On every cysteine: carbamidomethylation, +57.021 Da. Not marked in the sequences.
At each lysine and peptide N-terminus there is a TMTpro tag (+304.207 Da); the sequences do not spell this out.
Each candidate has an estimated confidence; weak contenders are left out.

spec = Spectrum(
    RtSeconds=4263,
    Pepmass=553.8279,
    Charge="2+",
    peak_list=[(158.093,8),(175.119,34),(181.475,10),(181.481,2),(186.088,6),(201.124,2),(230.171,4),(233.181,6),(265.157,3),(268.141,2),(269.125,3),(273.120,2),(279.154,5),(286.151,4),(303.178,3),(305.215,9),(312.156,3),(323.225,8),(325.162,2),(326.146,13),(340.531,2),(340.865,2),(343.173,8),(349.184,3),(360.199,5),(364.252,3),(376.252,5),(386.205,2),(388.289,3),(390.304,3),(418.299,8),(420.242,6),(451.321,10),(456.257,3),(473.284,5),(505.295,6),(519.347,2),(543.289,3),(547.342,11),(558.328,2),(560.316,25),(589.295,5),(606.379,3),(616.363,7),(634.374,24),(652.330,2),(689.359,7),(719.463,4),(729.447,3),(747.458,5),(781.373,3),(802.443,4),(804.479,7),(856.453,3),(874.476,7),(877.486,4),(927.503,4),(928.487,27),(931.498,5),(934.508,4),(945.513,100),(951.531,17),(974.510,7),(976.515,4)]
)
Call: LESIGQR [99%]
Modifications: only the fixed ones
Elemental formula: C41[13C]7H84N12[15N]2O15
Bonds covered: 6 of 6
Order taken from the database: none
Peak assignments: 158.09: y1-NH3, 175.12: y1, 286.15: y2-NH3, 303.18: y2, 305.22: intact tag, 343.17: y3-NH3, 360.20: y3, 386.21: internal SIGQ, 390.30: a1, 418.30: b1, 456.26: y4-NH3, 473.28: y4, 519.35: a2, 543.29: y5-NH3, 547.34: b2, 560.32: y5, 606.38: a3, 616.36: b3-H2O, 634.37: b3, 689.36: y6, 719.46: a4, 729.45: b4-H2O, 747.46: b4, 804.48: b5

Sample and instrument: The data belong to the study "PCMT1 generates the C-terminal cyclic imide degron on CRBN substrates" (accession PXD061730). The study covers Homo sapiens and Mus musculus. Conditions of this sample: run type: fraction series; material: hippocampus; tmt channels: wild type and Crbn knockout mice (4 each); fraction: 7. Digestion of the proteins employed trypsin. Instrument: Orbitrap Eclipse (fragmentation by HCD).